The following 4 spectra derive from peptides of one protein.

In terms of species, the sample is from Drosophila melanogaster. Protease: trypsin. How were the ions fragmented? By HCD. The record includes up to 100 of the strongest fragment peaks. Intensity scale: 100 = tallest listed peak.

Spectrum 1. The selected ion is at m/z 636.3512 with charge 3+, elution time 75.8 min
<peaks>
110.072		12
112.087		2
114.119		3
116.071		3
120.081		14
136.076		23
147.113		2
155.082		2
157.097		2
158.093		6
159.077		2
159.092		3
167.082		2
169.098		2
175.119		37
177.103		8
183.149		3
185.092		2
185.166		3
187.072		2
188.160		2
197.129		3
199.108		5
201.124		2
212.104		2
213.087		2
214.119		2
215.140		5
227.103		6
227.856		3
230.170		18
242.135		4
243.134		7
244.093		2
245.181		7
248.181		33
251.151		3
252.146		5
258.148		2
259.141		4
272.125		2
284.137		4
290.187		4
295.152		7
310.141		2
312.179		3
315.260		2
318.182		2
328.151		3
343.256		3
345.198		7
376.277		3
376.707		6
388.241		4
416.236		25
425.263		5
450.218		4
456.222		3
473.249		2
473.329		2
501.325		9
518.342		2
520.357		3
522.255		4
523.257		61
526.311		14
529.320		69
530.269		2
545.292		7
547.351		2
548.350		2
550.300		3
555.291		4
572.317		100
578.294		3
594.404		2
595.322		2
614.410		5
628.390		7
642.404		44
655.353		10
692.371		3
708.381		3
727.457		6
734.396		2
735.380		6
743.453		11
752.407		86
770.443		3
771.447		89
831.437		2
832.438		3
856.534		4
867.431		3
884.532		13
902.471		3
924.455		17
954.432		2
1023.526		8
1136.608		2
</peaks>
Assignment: [TMT6plex]-DAILEIVGDPETLHR, 99%
Peak identities: 110.072 H immonium | 112.087 R-17 immonium | 157.097 internal-VG | 158.093 y1-17 | 175.119 y1 | 185.092 internal-DP-28 | 197.129 internal-TL-18 | 199.108 internal-PE-28 | 213.087 internal-DP | 215.140 internal-TL | 227.103 internal-PE | 230.170 whole tag | 243.134 internal-LE | 251.151 internal-LH | 272.125 internal-VGD | 295.152 y2-17 | 310.141 internal-PET-18 | 312.179 y2 | 328.151 internal-PET | 345.198 b1 | 376.707 y6^2+ | 388.241 a2 | 416.236 b2 | 425.263 y3 | 501.325 a3 | 526.311 y4 | 529.320 b3 | 578.294 internal-PETLH | 614.410 a4 | 642.404 b4 | 655.353 y5 | 734.396 y6-18 | 735.380 y6-17 | 743.453 a5 | 752.407 y6 | 771.447 b5 | 856.534 a6 | 867.431 y7 | 884.532 b6 | 924.455 y8 | 1023.526 y9 | 1136.608 y10

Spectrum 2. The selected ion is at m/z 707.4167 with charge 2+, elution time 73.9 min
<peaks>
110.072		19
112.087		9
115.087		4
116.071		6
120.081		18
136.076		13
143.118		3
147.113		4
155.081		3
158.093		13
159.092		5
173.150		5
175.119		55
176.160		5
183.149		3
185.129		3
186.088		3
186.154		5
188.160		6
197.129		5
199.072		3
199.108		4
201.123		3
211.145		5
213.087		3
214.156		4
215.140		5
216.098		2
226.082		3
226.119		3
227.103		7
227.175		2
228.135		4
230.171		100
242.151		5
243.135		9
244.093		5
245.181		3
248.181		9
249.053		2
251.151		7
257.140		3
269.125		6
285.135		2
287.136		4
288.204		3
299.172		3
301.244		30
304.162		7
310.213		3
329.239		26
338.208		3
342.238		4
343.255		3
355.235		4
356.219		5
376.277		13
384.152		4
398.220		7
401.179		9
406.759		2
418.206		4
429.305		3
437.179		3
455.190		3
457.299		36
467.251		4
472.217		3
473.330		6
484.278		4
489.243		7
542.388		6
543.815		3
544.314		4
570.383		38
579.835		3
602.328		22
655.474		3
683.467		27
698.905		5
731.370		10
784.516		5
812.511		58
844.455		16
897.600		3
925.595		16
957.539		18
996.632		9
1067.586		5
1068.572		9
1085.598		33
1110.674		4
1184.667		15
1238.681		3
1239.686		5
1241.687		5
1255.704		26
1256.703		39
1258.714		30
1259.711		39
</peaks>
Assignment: [TMT6plex]-VQLLELANER, 99%
Peak identities: 112.087 R-17 immonium | 158.093 y1-17 | 175.119 y1 | 185.129 internal-LA | 186.088 internal-AN | 214.156 internal-QL-28 | 215.140 internal-LE-28 | 216.098 internal-NE-28 | 226.082 internal-NE-18 | 227.175 internal-LL | 230.171 whole tag | 242.151 internal-QL | 243.135 internal-LE | 244.093 internal-NE | 287.136 y2-17 | 299.172 internal-LAN | 301.244 a1 | 304.162 y2 | 329.239 b1 | 338.208 internal-LLE-18 | 355.235 internal-QLL | 356.219 internal-LLE | 401.179 y3-17 | 418.206 y3 | 429.305 a2 | 457.299 b2 | 472.217 y4-17 | 484.278 internal-QLLE | 489.243 y4 | 542.388 a3 | 570.383 b3 | 602.328 y5 | 655.474 a4 | 683.467 b4 | 698.905 p-17^2+ | 731.370 y6 | 784.516 a5 | 812.511 b5 | 844.455 y7 | 897.600 a6 | 925.595 b6 | 957.539 y8 | 996.632 b7 | 1067.586 y9-18 | 1068.572 y9-17 | 1085.598 y9 | 1110.674 b8

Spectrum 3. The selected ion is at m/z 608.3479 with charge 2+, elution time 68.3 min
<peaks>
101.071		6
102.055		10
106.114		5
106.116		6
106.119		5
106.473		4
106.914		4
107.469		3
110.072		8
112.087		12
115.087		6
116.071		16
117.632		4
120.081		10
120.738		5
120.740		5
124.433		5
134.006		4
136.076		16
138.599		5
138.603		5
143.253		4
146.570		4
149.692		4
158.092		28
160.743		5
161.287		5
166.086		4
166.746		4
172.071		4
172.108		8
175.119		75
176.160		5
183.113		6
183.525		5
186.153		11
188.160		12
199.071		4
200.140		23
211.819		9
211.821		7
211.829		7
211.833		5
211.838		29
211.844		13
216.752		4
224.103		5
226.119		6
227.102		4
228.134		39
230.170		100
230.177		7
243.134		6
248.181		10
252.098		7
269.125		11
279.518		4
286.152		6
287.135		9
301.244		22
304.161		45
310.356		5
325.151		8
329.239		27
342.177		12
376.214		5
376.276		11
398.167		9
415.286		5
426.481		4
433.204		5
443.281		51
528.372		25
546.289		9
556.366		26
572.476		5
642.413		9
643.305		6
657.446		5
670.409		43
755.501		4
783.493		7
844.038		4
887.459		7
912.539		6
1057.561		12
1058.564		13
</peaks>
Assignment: [TMT6plex]-VNINIEER, 99%
Peak identities: 102.055 E immonium | 112.087 R-17 immonium | 158.092 y1-17 | 175.119 y1 | 230.170 whole tag | 286.152 y2-18 | 287.135 y2-17 | 301.244 a1 | 304.161 y2 | 329.239 b1 | 342.177 internal-NIN | 415.286 a2 | 433.204 y3 | 443.281 b2 | 528.372 a3 | 546.289 y4 | 556.366 b3 | 642.413 a4 | 643.305 y5-17 | 670.409 b4 | 755.501 a5 | 783.493 b5 | 887.459 y7 | 912.539 b6

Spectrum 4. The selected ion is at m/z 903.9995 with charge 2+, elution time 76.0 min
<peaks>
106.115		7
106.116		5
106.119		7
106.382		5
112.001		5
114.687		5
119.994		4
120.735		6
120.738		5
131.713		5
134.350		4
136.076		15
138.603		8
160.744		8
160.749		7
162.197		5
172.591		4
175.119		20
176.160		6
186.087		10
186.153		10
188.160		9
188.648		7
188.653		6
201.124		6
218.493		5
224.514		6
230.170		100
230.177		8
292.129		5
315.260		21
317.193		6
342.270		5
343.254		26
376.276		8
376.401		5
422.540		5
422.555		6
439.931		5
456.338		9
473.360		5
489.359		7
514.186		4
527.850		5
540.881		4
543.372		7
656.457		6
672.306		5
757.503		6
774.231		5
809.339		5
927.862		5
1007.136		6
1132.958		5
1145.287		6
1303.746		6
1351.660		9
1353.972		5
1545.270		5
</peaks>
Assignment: [TMT6plex]-IISITGYQANAEAAR, 99%
Peak identities: 136.076 Y immonium | 175.119 y1 | 230.170 whole tag | 315.260 a1 | 317.193 y3 | 343.254 b1 | 456.338 b2 | 543.372 b3 | 656.457 b4 | 757.503 b5 | 1351.660 y13

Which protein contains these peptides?
Drosophila dodeca-satellite protein 1 (Dp1, Q9U982).

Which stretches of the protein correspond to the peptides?
VNINIEER (483-490), VQLLELANER (729-738), IISITGYQANAEAAR (1119-1133), DAILEIVGDPETLHR (1134-1148).

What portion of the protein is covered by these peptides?
Together they cover 48 out of 1301 residues (4%).